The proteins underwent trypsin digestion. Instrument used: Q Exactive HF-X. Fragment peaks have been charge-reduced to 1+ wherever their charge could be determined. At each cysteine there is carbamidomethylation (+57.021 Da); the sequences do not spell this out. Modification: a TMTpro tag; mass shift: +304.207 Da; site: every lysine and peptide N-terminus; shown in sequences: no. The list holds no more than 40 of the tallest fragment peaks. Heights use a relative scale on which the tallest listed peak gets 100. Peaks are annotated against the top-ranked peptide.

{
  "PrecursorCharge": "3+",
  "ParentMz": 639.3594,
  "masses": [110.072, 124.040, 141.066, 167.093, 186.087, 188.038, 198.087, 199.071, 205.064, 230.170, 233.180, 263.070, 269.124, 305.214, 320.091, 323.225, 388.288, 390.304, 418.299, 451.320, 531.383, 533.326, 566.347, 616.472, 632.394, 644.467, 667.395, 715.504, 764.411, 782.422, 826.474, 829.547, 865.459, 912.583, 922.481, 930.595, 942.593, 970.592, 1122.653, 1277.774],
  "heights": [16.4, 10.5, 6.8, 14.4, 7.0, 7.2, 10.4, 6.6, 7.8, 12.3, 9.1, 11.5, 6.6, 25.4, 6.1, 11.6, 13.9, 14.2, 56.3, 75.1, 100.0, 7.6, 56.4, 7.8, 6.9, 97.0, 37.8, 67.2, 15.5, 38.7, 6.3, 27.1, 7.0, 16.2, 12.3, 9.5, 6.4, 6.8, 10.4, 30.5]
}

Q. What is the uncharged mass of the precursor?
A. In daltons, 1915.056, from (m/z − 1.00728) × 3.

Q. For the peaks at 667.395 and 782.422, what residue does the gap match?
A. Taking the difference yields 115.027, in agreement with aspartate (D), residue mass 115.027.

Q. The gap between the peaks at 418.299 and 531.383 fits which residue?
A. The spacing comes out at 113.084. That corresponds to leucine or isoleucine (L/I), residue mass 113.084.

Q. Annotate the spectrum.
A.
int. AN 186.087
int. GM[Oxidation] 205.064
int. M[Oxidation]D 263.070
intact tag 305.214
int. GM[Oxidation]D 320.091
a1 390.304
b1 418.299
y1 451.320
b2 531.383
y2 566.347
a3 616.472
b3 644.467
y3 667.395
b4 715.504
y4-H2O 764.411
y4 782.422
b5 829.547
y5-CH4SO 865.459
b6-H2O 912.583
y6-CH4SO 922.481
b6 930.595
b7-NH3 970.592

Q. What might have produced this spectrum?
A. ILIANTGM[Oxidation]DTDK
P(correct): 99%